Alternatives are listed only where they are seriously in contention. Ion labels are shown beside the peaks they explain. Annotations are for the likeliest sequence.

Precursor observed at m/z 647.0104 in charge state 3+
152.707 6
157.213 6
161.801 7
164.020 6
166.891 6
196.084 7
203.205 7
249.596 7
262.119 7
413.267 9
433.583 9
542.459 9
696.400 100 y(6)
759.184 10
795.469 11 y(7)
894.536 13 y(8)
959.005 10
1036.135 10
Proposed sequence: EESGPPTSFIVVPEVVPR [60%]

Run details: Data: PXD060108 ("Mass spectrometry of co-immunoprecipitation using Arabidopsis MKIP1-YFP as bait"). The sample material stems from Arabidopsis thaliana. Sample details: strain: Col-0; extract: anti-YFP co-immunoprecipitate. Digestion of the proteins employed trypsin. Instrument used: Q Exactive. These are deconvoluted peaks, so an ion of higher charge, the precursor included, can appear at its 1+ m/z.